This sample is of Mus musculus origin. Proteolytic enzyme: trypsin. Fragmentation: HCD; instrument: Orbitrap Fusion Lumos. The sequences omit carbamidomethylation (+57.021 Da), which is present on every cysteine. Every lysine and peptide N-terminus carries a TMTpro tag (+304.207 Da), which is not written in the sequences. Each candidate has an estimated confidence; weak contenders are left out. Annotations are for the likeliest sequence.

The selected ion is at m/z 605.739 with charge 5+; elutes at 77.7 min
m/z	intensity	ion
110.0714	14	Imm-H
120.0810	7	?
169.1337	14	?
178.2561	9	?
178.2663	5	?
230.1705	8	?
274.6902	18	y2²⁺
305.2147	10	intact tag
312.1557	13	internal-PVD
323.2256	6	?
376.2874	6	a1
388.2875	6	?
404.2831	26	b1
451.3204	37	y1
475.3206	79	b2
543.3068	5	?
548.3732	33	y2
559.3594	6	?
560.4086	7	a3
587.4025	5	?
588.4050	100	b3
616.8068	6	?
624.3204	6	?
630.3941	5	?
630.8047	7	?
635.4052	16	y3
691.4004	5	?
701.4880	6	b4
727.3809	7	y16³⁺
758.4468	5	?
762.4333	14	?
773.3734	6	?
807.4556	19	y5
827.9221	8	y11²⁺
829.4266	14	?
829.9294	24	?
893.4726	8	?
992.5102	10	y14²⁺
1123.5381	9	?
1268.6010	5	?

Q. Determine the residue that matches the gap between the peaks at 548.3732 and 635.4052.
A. It works out to 87.0320, which fits serine (S) (residue mass 87.0320).

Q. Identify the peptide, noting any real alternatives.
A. VALIGSPVDLTYRYDHLGDSPK (very strong)

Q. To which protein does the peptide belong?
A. NADH-ubiquinone oxidoreductase 75 kDa subunit, mitochondrial (Ndufs1, Q91VD9), residues 429 to 450.